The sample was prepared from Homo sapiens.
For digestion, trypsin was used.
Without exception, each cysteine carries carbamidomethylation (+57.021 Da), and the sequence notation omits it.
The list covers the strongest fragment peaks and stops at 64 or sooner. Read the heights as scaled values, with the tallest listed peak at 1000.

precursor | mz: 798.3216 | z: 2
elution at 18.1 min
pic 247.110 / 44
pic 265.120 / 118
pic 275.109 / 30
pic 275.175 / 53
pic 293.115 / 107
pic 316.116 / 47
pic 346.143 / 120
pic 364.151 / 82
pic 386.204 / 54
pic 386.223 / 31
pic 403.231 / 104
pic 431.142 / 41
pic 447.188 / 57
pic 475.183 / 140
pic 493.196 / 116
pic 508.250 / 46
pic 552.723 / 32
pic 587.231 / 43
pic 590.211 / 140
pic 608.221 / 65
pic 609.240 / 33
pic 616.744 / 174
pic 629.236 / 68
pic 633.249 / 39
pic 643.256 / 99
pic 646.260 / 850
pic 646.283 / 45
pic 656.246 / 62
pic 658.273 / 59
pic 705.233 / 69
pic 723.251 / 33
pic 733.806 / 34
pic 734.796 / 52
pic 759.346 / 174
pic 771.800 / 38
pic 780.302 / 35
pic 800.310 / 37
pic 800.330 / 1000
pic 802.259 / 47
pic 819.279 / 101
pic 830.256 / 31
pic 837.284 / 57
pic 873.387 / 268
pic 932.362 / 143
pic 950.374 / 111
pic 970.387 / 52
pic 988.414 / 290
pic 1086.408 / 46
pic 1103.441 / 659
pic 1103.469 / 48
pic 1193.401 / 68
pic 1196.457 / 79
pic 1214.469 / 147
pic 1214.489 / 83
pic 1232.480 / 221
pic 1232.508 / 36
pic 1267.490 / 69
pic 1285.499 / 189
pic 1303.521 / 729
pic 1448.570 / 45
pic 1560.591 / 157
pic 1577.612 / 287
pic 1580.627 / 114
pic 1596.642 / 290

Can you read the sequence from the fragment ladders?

Precursor m/z 798.3216, charge 2+, neutral mass 1594.629 Da.

y ladder as read from the C-terminus, with water plus a proton (19.018) as the base:
y2 275.175: +256.157 = a gap, perhaps K + Q
y3 403.231: +128.056 = Q
y4 646.260: +243.029 = Y(+79.97)
y5 759.346: +113.086 = L/I
y6 873.387: +114.041 = N
y7 988.414: +115.027 = D
y8 1103.441: +115.027 = D
y9 1232.480: +129.039 = E
y10 1303.521: +71.041 = A
Mass difference, last y ion to MH+: 292.11 = a gap, perhaps E + Y

The b series goes from the N-terminus, and its starting value is a proton (1.007):
b2 293.115: +292.108 = a gap, perhaps E + Y
b3 364.151: +71.036 = A
b4 493.196: +129.045 = E
b5 608.221: +115.025 = D
b6 723.251: +115.030 = D
b7 837.284: +114.033 = N
b8 950.374: +113.090 = L/I
b9 1193.401: +243.027 = Y(+79.97)
Final b -> MH+ less water: 384.22 = an unassigned stretch

Together the steps give [292.108 Da]AEDDNLY[Phospho]Q[256.157 Da], with each open stretch written as its mass. L stands for leucine or isoleucine, which have the same mass.

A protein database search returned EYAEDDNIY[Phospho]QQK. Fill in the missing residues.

Gap 292.108 -> EY (292.106)
Gap 256.157 -> QK (256.154)
Peptide mass: 1594.619 Da (calculated).

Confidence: 0.99
Peak assignments: 275.175 is y(2) +QK | 403.231 is y(3) +Q | 646.260 is y(4) +Y[Phospho] | 759.346 is y(5) +I | 873.387 is y(6) +N | 988.414 is y(7) +D | 1103.441 is y(8) +D | 1232.480 is y(9) +E | 616.744 is y(9) 2+ | 1303.521 is y(10) +A | 733.806 is y(11) 2+ +Y | 293.115 is b(2) +EY | 364.151 is b(3) +A | 493.196 is b(4) +E | 608.221 is b(5) +D | 723.251 is b(6) +D | 837.284 is b(7) +N | 950.374 is b(8) +I | 1193.401 is b(9) +Y[Phospho] | 386.204 is y(3)-NH3 | 629.236 is y(4)-NH3 | 1086.408 is y(8)-NH3 | 1214.469 is y(9)-H2O | 1285.499 is y(10)-H2O | 643.256 is y(10)-H2O 2+ | 1448.570 is y(11)-H2O | 346.143 is b(3)-H2O | 475.183 is b(4)-H2O | 590.211 is b(5)-H2O | 705.233 is b(6)-H2O | 819.279 is b(7)-H2O | 932.362 is b(8)-H2O | 265.120 is a(2) | 316.116 is int(AED) | 431.142 is int(AEDD)